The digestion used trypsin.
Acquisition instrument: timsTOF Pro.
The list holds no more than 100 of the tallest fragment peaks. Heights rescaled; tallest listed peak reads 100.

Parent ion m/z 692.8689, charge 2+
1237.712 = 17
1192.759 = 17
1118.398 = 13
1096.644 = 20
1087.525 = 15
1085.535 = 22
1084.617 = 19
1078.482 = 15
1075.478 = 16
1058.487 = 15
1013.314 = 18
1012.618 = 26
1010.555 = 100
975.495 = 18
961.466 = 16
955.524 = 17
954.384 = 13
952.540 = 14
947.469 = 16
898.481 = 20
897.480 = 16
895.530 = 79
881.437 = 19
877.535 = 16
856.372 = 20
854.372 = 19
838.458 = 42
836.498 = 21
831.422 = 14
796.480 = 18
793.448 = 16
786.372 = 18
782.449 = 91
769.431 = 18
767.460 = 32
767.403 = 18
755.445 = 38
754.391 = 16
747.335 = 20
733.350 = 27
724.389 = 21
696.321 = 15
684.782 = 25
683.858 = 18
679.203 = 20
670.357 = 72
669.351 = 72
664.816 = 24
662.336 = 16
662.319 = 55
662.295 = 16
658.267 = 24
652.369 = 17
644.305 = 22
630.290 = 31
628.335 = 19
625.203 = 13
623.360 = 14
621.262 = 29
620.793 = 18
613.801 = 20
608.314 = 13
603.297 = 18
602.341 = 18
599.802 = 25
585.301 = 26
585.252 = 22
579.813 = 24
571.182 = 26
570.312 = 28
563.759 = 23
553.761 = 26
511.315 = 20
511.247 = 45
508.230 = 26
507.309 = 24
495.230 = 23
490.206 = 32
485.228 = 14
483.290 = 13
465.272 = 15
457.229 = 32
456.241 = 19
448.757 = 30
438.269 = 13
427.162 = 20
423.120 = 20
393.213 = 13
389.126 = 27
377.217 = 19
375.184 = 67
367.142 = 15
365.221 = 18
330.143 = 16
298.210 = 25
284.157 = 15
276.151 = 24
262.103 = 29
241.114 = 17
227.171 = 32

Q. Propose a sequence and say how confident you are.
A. LIAQGADILDIGGE (confidence 99%)

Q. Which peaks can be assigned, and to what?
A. 227.171: b2; 262.103: y3; 298.210: b3; 375.184: y4; 457.229: DILD internal; 483.290: b5; 490.206: y5; 603.297: y6; 669.351: b7; 683.858: p-H2O++; 782.449: b8; 831.422: y8; 895.530: b9; 1010.555: b10; 1087.525: y11

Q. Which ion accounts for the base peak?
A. The peak at m/z 1010.555 is b10: the first 10 residues (LIAQGADILD), charge 1+.

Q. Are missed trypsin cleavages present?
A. It has none.

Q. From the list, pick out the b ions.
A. b2, b3, b5, b7, b8, b9 and b10.